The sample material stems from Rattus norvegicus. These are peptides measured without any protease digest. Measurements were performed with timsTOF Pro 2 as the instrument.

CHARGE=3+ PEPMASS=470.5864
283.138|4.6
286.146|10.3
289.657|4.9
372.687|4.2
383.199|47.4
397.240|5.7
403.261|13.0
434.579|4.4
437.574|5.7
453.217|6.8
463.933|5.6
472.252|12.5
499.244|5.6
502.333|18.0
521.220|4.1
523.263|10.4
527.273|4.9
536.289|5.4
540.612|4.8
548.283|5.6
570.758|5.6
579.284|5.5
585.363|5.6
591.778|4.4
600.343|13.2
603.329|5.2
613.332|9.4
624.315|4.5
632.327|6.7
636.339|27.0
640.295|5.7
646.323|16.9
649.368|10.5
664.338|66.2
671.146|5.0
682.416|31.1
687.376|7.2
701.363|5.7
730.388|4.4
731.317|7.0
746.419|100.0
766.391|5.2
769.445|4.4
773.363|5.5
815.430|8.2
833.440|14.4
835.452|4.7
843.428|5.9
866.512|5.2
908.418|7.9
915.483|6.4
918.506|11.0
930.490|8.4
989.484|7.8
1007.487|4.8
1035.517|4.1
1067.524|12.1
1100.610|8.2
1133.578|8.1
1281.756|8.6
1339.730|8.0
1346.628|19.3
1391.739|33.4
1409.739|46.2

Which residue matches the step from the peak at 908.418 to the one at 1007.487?
The two peaks differ by 99.069; this matches valine (V), residue mass 99.068.

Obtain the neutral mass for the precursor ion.
1408.737 Da; that is (m/z − 1.00728) times 3.

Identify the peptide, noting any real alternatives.
REPPPSPM(ox)VKKQ
Confidence: firm

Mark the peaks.
403.26 = y3 | 502.33 = y4 | 649.37 = y5 | 746.42 = y6 | 833.44 = y7 | 930.49 = y8 | 286.15 = b2 | 383.20 = b3 | 664.34 = b6 | 908.42 = b8 | 1007.49 = b9 | 632.33 = b11++ | 585.36 = y5-CH4SO | 682.42 = y6-CH4SO | 769.45 = y7-CH4SO | 815.43 = y7-H2O | 646.32 = b6-H2O | 372.69 = b7-NH3++ | 989.48 = b9-H2O | 636.34 = a6 | 1409.74 = prec | 472.25 = internal PM(ox)VK | 600.34 = internal PM(ox)VKK

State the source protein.
Arf-GAP with GTPase, ANK repeat and PH domain-containing protein 2 (Agap2, Q8CGU4), residues 816 to 827.

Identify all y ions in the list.
y3, y4, y5, y6, y7 and y8.

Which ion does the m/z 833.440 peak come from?
The ion observed at m/z 833.440 is y7. It represents the last 7 residues (SPMVKKQ), charge 1+.